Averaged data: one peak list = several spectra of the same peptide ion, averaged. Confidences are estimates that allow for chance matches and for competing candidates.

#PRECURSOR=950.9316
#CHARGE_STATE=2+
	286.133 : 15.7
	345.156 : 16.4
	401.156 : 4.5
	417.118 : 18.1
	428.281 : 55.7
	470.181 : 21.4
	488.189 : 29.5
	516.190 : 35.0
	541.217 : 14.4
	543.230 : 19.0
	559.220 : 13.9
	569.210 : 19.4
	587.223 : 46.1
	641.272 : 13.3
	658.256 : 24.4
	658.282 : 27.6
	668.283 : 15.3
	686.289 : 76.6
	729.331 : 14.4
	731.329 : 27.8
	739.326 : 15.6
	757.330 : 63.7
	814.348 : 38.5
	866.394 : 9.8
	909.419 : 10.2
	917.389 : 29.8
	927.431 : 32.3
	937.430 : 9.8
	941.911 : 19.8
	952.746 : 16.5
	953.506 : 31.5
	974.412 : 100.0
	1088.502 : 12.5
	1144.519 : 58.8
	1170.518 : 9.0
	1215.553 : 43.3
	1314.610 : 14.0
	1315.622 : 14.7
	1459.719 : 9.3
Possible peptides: {"GEDDVAVAGLGGESEVHPY": "firm, 99%"}
Formula: C81H121N21O32
Backbone bonds with an ion: 9 of 18
Fragment assignments: 974.412 (y9), 686.289 (b7), 757.330 (b8), 1144.519 (y11), 587.223 (b6), 1215.553 (y12), 814.348 (b9), 516.190 (b5), 927.431 (b10), 917.389 (y8), 488.189 (a5), 731.329 (y6), 941.911 (precursor-H2O++), 569.210 (b6-H2O), 417.118 (b4), 286.133 (internal DVA), 739.326 (b8-H2O), 668.283 (b7-H2O), 1315.622 (y13 iso1), 729.331 (a8), 1314.610 (y13), 909.419 (b10-H2O), 1170.518 (b13), 401.156 (internal DDVA)

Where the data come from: In terms of species, the sample is from Zea mays. Precursor fragmentation: CID.